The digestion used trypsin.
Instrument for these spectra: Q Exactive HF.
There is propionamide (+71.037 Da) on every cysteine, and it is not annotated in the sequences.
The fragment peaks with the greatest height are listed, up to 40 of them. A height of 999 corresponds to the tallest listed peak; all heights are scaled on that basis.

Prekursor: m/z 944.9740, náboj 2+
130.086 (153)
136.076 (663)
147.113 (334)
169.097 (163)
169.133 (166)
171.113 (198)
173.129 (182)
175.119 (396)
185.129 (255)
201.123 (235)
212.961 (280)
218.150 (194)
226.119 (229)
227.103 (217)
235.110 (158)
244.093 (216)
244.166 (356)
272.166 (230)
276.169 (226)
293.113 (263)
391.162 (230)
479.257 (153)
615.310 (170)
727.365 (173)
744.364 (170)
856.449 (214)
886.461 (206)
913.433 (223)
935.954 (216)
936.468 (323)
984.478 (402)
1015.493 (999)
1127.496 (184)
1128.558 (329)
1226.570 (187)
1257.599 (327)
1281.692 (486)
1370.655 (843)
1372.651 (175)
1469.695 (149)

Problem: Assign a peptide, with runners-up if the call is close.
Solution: QDFKLEIPEYFNFAK
Confidence: very strong, 99%

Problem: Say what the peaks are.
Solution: 147.11 y1+; 218.15 y2+; 479.26 y4+; 1015.49 y8+; 1128.56 y9+; 1257.60 y10+; 244.09 b2+; 391.16 b3+; 130.09 y1-NH3+; 201.12 y2-NH3+; 615.31 b5-NH3+; 744.36 b6-NH3+; 856.45 b7-H2O+; 935.95 precursor-H2O++; 936.47 precursor-NH3++; 227.10 int PE; 276.17 int FK; 293.11 int EY; 136.08 Y immonium

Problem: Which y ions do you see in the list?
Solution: y1, y2, y4, y8, y9 and y10.

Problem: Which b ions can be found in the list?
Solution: b2 and b3.

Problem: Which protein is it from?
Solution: medium-chain acyl-CoA ligase (ACSM3, F1MES1), residues 48 to 62.

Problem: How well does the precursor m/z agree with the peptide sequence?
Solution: Error in ppm: -3.8 (calculated m/z 944.9776).